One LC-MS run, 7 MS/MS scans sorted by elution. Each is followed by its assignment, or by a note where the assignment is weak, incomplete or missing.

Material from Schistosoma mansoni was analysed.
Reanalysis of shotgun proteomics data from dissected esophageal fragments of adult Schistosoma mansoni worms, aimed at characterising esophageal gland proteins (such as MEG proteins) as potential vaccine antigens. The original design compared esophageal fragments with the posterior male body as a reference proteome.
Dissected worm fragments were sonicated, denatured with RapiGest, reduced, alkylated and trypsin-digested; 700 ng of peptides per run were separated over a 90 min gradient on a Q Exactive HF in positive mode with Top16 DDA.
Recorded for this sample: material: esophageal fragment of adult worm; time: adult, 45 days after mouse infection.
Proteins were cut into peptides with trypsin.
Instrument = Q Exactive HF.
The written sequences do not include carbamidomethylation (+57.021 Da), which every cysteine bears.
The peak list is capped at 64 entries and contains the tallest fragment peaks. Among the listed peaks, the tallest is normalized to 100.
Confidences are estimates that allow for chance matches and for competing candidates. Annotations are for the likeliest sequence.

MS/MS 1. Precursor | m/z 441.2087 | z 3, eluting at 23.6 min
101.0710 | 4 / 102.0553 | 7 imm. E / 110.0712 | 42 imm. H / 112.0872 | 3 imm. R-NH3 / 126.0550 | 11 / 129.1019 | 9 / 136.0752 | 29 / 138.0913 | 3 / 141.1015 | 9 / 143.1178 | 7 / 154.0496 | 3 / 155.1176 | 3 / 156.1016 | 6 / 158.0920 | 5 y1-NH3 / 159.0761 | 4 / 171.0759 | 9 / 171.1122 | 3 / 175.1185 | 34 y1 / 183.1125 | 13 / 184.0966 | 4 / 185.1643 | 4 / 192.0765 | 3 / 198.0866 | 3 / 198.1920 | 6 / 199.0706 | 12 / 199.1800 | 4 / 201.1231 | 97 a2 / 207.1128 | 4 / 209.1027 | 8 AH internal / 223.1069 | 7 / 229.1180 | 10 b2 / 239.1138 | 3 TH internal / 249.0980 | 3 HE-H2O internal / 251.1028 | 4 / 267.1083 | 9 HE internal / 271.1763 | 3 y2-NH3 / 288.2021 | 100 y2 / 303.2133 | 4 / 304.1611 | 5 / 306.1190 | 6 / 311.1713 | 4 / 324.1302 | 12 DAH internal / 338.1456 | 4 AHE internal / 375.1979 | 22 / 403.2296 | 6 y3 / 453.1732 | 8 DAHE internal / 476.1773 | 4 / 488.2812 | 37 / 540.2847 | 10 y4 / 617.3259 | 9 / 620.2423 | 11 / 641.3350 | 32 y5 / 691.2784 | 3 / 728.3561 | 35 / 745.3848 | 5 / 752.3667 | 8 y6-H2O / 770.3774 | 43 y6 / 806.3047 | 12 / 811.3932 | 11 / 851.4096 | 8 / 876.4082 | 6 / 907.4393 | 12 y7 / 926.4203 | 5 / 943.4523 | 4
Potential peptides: {"DLDAHETHDIR": "confident, 99%"}

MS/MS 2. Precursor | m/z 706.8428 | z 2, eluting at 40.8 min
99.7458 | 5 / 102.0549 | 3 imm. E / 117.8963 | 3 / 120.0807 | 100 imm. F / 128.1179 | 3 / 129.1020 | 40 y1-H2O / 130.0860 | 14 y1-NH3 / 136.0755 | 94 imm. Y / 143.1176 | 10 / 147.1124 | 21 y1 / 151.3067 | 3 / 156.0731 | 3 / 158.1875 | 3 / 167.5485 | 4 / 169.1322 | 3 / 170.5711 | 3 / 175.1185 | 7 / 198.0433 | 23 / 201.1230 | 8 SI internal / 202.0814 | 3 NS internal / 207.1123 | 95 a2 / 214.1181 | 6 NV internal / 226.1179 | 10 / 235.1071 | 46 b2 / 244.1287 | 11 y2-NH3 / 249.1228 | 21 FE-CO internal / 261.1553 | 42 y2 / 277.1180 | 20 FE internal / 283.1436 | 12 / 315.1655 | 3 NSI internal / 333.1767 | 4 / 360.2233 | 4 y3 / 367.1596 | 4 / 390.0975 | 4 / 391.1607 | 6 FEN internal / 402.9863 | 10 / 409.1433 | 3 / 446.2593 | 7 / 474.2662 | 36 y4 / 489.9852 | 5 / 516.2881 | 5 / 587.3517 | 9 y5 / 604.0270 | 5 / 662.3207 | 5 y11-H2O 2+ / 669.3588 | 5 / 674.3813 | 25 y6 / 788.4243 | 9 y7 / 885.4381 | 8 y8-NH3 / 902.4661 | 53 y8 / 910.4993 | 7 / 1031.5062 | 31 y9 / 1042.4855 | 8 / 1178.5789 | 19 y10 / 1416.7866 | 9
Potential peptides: {"AYFENNSINVNK": "confident, 99%"}

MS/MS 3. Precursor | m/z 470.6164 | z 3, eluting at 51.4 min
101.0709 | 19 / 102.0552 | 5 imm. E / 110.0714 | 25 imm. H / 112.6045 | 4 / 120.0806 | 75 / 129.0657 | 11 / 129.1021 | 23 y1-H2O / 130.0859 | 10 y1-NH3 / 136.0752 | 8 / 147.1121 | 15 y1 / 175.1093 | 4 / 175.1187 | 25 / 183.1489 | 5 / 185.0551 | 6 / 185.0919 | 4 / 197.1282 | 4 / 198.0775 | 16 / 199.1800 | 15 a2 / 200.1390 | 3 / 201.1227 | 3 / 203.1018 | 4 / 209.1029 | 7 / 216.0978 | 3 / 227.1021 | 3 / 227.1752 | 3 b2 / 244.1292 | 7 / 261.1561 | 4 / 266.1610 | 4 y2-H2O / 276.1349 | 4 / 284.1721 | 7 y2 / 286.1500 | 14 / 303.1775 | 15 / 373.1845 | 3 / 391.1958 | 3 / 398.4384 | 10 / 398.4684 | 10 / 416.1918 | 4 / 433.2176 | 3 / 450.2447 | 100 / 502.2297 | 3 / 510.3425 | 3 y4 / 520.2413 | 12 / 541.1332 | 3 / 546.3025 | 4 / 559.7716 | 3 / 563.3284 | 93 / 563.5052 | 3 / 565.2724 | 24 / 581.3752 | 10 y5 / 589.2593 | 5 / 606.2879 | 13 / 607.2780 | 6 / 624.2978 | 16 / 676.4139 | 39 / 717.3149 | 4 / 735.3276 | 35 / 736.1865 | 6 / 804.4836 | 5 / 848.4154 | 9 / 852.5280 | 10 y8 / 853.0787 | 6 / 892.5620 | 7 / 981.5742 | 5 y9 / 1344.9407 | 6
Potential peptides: {"LLTTEGTLALIHK": "probable, 90%"}
Probable second peptide in the scan: KDFESQLLFQR [z=3] - 175.1187 = y1; 244.1292 = b2; 303.1775 = y2; 391.1958 = b3; 450.2447 = y3; 520.2413 = b4; 563.3284 = y4; 676.4139 = y5; 735.3276 = b6; 848.4154 = b7

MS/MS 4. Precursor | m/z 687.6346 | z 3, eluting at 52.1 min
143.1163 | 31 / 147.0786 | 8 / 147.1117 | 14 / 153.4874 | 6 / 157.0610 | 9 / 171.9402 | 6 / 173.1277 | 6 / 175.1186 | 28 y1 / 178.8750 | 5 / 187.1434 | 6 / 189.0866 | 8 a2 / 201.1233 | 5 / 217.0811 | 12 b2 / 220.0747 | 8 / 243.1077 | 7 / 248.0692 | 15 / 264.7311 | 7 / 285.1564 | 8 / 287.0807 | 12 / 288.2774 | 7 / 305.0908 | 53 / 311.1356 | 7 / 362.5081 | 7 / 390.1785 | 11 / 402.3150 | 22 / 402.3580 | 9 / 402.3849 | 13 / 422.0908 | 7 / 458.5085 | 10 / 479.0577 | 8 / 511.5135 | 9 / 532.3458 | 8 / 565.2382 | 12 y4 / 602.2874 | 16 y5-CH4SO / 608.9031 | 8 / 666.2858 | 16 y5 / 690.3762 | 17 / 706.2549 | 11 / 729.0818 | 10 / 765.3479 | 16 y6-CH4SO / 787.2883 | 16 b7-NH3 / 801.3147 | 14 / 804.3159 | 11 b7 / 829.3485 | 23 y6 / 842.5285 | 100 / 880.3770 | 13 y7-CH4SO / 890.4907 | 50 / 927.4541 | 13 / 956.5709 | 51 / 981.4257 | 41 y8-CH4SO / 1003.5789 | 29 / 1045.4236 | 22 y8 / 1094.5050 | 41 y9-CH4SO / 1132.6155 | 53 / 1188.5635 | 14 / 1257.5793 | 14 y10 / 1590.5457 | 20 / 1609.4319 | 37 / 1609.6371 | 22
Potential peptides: {"TDMENNVVITDYTQM[+15.9949]DR": "probable, 90%"}

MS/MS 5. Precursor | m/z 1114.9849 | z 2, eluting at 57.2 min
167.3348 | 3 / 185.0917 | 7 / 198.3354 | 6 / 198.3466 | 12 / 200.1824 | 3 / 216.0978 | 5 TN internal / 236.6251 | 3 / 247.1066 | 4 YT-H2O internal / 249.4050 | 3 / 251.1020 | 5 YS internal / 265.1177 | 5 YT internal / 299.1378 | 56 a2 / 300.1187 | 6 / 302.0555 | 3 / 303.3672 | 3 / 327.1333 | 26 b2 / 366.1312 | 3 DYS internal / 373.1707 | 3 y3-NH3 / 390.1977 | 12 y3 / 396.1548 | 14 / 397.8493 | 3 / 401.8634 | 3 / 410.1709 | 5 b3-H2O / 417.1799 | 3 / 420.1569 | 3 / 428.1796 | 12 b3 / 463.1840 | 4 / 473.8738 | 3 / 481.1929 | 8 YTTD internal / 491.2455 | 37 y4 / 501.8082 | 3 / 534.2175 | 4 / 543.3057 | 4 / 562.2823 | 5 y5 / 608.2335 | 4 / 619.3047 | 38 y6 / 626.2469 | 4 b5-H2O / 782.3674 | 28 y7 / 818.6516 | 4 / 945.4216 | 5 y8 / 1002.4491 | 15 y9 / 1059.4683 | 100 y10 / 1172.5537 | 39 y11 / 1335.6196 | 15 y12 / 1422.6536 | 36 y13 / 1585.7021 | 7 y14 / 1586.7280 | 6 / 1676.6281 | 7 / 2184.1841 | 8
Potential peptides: {"YYTTDYSYIGGYYGATNEK": "confident, 99%"}

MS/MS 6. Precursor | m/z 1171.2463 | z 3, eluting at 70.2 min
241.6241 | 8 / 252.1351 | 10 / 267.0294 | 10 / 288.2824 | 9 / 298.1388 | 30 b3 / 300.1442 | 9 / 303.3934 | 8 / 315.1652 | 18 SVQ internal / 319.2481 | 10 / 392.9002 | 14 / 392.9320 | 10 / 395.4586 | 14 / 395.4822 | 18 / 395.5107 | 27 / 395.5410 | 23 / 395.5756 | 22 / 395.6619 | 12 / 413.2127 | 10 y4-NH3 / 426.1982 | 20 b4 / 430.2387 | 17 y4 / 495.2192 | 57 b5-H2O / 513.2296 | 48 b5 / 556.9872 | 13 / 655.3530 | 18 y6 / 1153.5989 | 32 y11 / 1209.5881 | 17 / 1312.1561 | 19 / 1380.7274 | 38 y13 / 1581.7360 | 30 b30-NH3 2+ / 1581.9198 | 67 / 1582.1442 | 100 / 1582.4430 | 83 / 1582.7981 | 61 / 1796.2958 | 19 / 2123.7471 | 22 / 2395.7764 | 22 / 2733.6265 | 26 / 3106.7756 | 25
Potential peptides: {"[-17.0265]-QSVQSYTIDDGNTGVLIIEDARPSSNLPQPSAR": "possible, 60%", "something unlisted": "possible, 40%"}

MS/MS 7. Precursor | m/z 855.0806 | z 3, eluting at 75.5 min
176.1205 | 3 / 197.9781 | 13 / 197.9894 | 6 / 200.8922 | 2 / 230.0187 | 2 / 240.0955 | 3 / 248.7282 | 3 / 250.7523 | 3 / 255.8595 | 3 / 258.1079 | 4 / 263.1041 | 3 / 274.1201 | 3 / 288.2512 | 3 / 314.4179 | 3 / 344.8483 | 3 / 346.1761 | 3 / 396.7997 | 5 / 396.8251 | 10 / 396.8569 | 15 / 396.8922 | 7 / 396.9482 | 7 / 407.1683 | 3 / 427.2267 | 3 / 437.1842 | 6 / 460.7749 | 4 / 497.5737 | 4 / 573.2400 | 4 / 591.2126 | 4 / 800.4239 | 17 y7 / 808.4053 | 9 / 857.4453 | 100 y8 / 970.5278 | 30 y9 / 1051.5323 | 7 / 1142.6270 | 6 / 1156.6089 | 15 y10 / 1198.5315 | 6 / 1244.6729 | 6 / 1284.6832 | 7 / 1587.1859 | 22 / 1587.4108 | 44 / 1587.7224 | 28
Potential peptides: {"IDYETSPDSSALQWLGPQLTADR": "possible, 60%", "something unlisted": "possible, 40%"}